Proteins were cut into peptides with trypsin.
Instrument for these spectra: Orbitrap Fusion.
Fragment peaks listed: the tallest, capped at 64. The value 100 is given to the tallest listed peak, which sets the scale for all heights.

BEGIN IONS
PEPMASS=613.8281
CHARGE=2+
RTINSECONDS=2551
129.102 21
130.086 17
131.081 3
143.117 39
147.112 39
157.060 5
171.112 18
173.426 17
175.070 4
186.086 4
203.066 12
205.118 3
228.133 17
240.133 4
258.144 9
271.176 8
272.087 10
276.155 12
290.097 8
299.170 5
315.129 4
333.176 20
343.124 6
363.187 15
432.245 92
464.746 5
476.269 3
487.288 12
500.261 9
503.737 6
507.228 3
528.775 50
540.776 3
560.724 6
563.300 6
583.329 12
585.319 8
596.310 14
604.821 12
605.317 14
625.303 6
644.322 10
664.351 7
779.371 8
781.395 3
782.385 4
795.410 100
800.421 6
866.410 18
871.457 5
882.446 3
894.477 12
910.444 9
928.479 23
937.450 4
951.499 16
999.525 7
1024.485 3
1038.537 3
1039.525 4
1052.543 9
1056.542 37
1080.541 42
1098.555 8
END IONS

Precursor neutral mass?
1225.642 Da, from (m/z − 1.00728) × 2.

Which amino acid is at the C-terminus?
K (lysine).

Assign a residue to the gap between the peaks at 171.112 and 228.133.
gap=57.021; residue=glycine (G); residue mass=57.021

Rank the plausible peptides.
GLGAGARPDVGEK
ID confidence: confident

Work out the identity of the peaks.
129.10 (y1-H2O), 130.09 (y1-NH3), 143.12 (a2), 147.11 (y1), 171.11 (b2), 186.09 (internal GAG), 228.13 (b3), 258.14 (y2-H2O), 271.18 (a4), 276.16 (y2), 299.17 (b4), 333.18 (y3), 432.25 (y4), 464.75 (y9²⁺), 500.26 (y10²⁺), 528.78 (y11²⁺), 540.78 (b12²⁺), 583.33 (b7), 585.32 (y12²⁺), 604.82 (p-H2O²⁺), 605.32 (p-NH3²⁺), 644.32 (y6), 795.41 (b9), 800.42 (y7), 871.46 (y8), 894.48 (b10), 928.48 (y9), 951.50 (b11), 999.53 (y10), 1038.54 (y11-H2O), 1039.53 (y11-NH3), 1052.54 (a12), 1056.54 (y11), 1080.54 (b12)

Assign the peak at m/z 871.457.
m/z 871.457 is due to y8, that is, the last 8 residues (ARPDVGEK), charge 1+.

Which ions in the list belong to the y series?
y1, y2, y3, y4, y6, y7, y8, y9, y10, y11 and y12.

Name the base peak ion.
Ion b9 is the peak at m/z 795.410: the first 9 residues (GLGAGARPD), charge 1+.

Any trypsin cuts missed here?
The peptide contains none.